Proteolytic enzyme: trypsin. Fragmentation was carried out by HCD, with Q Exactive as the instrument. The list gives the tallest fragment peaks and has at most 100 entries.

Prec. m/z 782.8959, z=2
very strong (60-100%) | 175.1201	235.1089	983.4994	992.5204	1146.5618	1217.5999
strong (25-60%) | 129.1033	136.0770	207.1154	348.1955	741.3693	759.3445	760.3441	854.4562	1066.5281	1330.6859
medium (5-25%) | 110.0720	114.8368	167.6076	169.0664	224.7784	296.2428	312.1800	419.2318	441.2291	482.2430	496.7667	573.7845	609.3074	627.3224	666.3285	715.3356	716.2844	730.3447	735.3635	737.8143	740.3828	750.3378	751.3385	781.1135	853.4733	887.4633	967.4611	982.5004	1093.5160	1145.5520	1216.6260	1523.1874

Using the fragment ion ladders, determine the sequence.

Precursor (2+) at m/z 782.8959: neutral mass 1563.777 Da.

In the y series, reading runs from the C-terminus and begins at water plus a proton (19.018):
y1 175.1201: +156.1023 = R
y2 312.1800: +137.0599 = H
y? 627.3224: +315.1424 = a stretch of undetermined residues
y? 741.3693: +114.0469 = N
y? 854.4562: +113.0869 = L/I
y? 983.4994: +129.0432 = E
y? 1146.5618: +163.0624 = Y
y? 1217.5999: +71.0381 = A
y? 1330.6859: +113.0860 = L/I
Taking the last y ion from MH+ leaves 234.10 = possibly A + Y, or F + S, or H + P

Starting from a proton (1.007), the b series reads from the N-terminus:
b2 235.1089: +234.1016 = possibly A + Y, or F + S, or H + P
b3 348.1955: +113.0866 = L/I
b4 419.2318: +71.0363 = A

These singly charged ions give only part of the sequence: [234.1016 Da]LAYELN[315.1424 Da]HR. L is written for L/I.

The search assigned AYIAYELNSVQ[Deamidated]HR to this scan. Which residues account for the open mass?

AY accounts for the 234.1016 gap (calc. 234.100).
SVQ[Deamidated] accounts for the 315.1424 gap (calc. 315.143).
Calculated mass 1563.768 Da; observed 1563.777 Da.

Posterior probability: 98%
Ion assignments:
imm(H): 110.0720
imm(Y): 136.0770
y1: 175.1201
a2: 207.1154
b2: 235.1089
y2: 312.1800
b3: 348.1955
b4: 419.2318
y9²⁺: 573.7845
y10²⁺: 609.3074
y5: 627.3224
y6: 741.3693
y7: 854.4562
y8: 983.4994
y9: 1146.5618
y10: 1217.5999
y11: 1330.6859